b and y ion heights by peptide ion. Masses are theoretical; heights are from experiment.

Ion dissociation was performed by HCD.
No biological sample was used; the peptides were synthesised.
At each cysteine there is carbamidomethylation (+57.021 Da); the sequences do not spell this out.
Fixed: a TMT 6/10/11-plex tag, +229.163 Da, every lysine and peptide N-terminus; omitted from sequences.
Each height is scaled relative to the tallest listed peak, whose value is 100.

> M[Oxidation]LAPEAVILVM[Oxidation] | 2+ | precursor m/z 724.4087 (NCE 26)
166.053 30 y1, 265.122 44 y2, 377.206 2 b1, 378.206 25 y3
491.290 9 y4, 561.327 16 b3, 787.422 5 b5, 858.459 42 b6
957.528 100 b7, 1070.612 80 b8, 1071.612 2 y10, 1183.696 77 b9
1282.764 8 b10

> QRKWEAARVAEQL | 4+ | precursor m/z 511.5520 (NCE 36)
132.102 36 y1, 257.669 7 b2 2+, 260.160 3 y2, 291.201 3 b3 3+
353.227 1 b4 3+, 358.229 2 b1, 396.241 25 b5 3+, 419.920 7 b6 3+
443.599 2 b7 3+, 495.633 12 b8 3+, 528.656 5 b9 3+, 552.335 11 b10 3+
562.660 3 y12 3+, 593.858 3 b5 2+, 595.349 100 b11 3+, 629.377 95 b6 2+
638.035 76 b12 3+, 857.484 7 y8

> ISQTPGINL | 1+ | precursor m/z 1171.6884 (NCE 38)
246.145 8 y2, 343.254 62 b1, 359.229 2 y3, 430.286 54 b2
513.303 21 y5, 558.345 100 b3, 614.351 5 y6, 659.393 56 b4
756.445 1 b5, 813.467 19 b6, 926.551 5 b7, 1040.594 3 b8

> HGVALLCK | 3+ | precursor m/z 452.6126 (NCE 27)
212.629 1 b2 2+, 262.163 13 b3 2+, 268.657 19 y2 2+, 297.682 61 b4 2+
325.199 15 y3 2+, 354.224 29 b5 2+, 367.229 2 b1, 376.276 29 y1
381.741 2 y4 2+, 410.766 3 b6 2+, 424.251 5 b2, 523.319 13 b3
536.306 100 y2, 594.356 56 b4, 649.390 32 y3, 707.440 39 b5
762.474 4 y4, 820.524 6 b6, 833.512 1 y5

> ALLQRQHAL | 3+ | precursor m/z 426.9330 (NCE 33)
132.102 14 y1, 203.139 14 y2, 301.207 8 b1, 340.198 2 y3
406.271 31 b5 2+, 414.291 24 b2, 470.301 57 b6 2+, 527.375 9 b3
538.830 100 b7 2+, 574.349 11 b8 2+, 624.358 3 y5, 655.434 3 b4
752.416 3 y6, 811.535 1 b5, 865.500 1 y7, 939.594 2 b6

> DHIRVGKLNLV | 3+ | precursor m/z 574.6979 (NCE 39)
118.086 6 y1, 231.170 15 y2, 241.632 10 b2 2+, 298.174 3 b3 2+
345.197 100 b1, 376.224 13 b4 2+, 454.269 16 b6 2+, 482.256 68 b2
564.377 3 y8 2+, 595.340 13 b3, 620.919 6 y9 2+, 632.898 3 b7 2+
689.440 40 b8 2+, 815.555 2 y5, 872.577 8 y6, 907.531 6 b6
971.645 7 y7

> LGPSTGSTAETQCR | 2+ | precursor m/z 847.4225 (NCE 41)
175.119 49 y1, 335.150 14 y2, 343.254 94 b1, 400.276 71 b2
463.208 11 y3, 564.256 68 y4, 584.361 18 b4, 685.408 10 b5
693.298 11 y5, 742.430 17 b6, 764.336 19 y6, 829.462 22 b7
865.383 16 y7, 930.509 23 b8, 952.415 11 y8, 1001.547 27 b9
1009.437 36 y9, 1110.484 17 y10, 1130.589 32 b10, 1197.516 19 y11
1231.637 6 b11, 1294.569 39 y12, 1351.591 100 y13, 1359.695 9 b12
1519.726 12 b13

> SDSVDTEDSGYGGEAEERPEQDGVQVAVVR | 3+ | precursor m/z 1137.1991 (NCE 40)
175.119 56 y1, 274.187 11 y2, 317.202 17 b1, 373.256 5 y3
432.229 59 b2, 444.293 11 y4, 519.261 32 b3, 543.361 8 y5
600.323 3 y11 2+, 618.330 17 b4, 671.420 9 y6, 726.900 10 y13 2+
733.357 72 b5, 770.488 4 y7, 791.421 15 y14 2+, 827.510 100 y8
834.404 10 b6, 891.461 12 y16 2+, 942.537 7 y9, 963.447 13 b7
984.493 4 y18 2+, 1057.453 4 b18 2+, 1070.595 16 y10, 1078.474 36 b8
1123.046 5 y21 2+, 1165.506 6 b9, 1166.562 28 y22 2+, 1222.527 15 b10
1292.044 6 b22 2+, 1296.691 46 y12, 1320.555 4 b23 2+, 1339.120 9 y25 2+
1370.089 4 b24 2+, 1489.684 4 y28 2+, 1628.676 4 b14

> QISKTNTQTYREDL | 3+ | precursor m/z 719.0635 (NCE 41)
132.102 11 y1, 247.129 4 y2, 358.229 100 b1, 458.305 25 b4 2+
471.313 39 b2, 508.829 14 b5 2+, 532.273 11 y4, 558.345 12 b3
565.850 26 b6 2+, 616.374 32 b7 2+, 680.403 38 b8 2+, 695.336 7 y5
730.927 18 b9 2+, 796.384 12 y6, 812.459 9 b10 2+, 842.939 22 y12 2+
899.481 16 y13 2+, 924.442 8 y7, 1025.490 10 y8, 1139.533 9 y9
1240.580 12 y10